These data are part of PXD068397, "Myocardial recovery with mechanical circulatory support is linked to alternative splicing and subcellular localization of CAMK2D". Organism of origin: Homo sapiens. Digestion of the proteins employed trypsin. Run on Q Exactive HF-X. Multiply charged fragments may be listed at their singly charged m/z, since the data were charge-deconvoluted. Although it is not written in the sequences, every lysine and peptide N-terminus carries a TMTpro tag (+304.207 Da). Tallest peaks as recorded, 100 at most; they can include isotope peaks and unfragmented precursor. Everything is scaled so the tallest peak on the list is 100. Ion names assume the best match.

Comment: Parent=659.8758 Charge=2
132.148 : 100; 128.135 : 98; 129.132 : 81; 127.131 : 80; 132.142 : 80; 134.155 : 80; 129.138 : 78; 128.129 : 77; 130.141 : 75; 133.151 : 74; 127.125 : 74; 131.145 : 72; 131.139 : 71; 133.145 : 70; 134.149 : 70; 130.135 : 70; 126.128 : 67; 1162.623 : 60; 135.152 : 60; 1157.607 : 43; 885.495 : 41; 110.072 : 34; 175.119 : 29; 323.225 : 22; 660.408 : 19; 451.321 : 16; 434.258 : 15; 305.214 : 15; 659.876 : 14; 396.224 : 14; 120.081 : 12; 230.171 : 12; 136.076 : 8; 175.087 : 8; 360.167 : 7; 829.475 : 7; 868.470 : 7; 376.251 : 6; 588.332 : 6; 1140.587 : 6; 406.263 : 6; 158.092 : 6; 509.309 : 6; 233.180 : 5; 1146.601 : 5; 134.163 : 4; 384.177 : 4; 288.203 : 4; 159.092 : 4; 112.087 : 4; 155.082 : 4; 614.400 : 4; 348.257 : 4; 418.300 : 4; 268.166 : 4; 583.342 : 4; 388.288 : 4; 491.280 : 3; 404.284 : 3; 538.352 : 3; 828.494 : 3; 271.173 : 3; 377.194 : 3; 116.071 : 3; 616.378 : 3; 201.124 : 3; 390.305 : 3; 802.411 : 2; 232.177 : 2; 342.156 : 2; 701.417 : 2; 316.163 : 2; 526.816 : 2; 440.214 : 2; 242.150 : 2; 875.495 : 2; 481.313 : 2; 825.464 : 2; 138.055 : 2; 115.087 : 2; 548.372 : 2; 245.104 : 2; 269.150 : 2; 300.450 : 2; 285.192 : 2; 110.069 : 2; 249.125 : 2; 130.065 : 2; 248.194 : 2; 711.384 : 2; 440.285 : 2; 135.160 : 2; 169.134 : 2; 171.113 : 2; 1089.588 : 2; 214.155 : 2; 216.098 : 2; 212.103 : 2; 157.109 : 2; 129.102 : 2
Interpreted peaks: 175.119 y1 +R, 377.194 y2 +W[+15.9949], 885.495 y7, 434.258 b1 +E, 588.332 b3 +PG, 701.417 b4 +L, 829.475 b5 +Q, 157.109 y1-H2O, 158.092 y1-NH3, 360.167 y2-NH3, 868.470 y7-NH3, 406.263 a1, 659.876 parent++, 268.166 PGL internal, 396.224 PGLQ internal, 509.309 PGLQI internal, 711.384 PGLQIW[+15.9949] internal, 112.087 imm. R-NH3, 159.092 imm. W, 305.214 cleaved tag, 126.128 tag reporter, 127.125 tag reporter, 127.131 tag reporter, 128.129 tag reporter, 128.135 tag reporter, 129.132 tag reporter, 129.138 tag reporter, 130.135 tag reporter, 130.141 tag reporter, 131.139 tag reporter, 131.145 tag reporter, 132.142 tag reporter, 132.148 tag reporter, 133.145 tag reporter, 133.151 tag reporter, 134.149 tag reporter, 134.155 tag reporter, 135.152 tag reporter, 135.160 tag reporter
Peptide call: EPGLQIW[+15.9949]R [highly likely]
Mods: oxidation on W7
Chemical formula: C54[13C]7H96N14[15N]2O16
Calculated monoisotopic mass: 1317.7366 Da
Error: +0.4 ppm
Explained intensity: 81%
Backbone bonds with an ion: 6 of 7
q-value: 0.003
Precursor neutral mass: 1317.737 Da
Order not shown by the fragments: P2-G3